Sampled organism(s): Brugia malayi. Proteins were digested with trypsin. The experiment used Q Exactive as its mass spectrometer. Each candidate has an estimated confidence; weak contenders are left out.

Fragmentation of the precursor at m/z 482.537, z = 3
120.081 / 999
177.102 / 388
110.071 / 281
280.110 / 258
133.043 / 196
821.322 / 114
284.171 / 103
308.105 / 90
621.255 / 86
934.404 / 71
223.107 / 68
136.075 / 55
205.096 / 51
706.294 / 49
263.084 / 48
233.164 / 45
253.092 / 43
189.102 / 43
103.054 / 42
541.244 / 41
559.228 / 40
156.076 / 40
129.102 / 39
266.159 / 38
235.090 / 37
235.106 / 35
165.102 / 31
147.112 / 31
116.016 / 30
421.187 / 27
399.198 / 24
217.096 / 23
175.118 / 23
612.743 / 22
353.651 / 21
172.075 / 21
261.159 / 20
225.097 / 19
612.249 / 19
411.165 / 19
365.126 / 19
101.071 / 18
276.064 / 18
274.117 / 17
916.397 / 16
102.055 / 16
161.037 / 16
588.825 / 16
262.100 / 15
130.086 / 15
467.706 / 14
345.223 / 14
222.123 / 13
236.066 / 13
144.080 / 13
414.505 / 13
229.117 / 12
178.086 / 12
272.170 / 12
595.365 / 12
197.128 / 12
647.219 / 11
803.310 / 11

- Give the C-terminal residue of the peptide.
  Lysine, symbol K.

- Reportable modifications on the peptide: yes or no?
  Yes, as follows: carbamidomethylation on C3 and carbamidomethylation on C8.

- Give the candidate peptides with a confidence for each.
  GFC[Carbamidomethyl]FLDFC[Carbamidomethyl]DHK
ID confidence: near certain, 99%

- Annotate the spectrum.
  110.071 -> H immonium, 120.081 -> F immonium, 129.102 -> y1-H2O, 130.086 -> y1-NH3, 133.043 -> C(cam) immonium, 147.112 -> y1, 177.102 -> a2, 205.096 -> b2, 225.097 -> internal DH-CO, 229.117 -> internal LD, 233.164 -> internal FL-CO, 253.092 -> internal DH, 261.159 -> internal FL, 266.159 -> y2-H2O, 276.064 -> internal C[Carbamidomethyl]D, 280.110 -> internal FC[Carbamidomethyl]-CO, 284.171 -> y2, 308.105 -> internal FC[Carbamidomethyl], 353.651 -> y5(2+), 365.126 -> b3, 399.198 -> y3, 411.165 -> y6(2+), 414.505 -> y9(3+), 421.187 -> internal C[Carbamidomethyl]FL, 467.706 -> y7(2+), 541.244 -> y8(2+), 559.228 -> y4, 612.249 -> y9-H2O(2+), 612.743 -> y9-NH3(2+), 621.255 -> y9(2+), 706.294 -> y5, 803.310 -> y6-H2O, 821.322 -> y6, 916.397 -> y7-H2O, 934.404 -> y7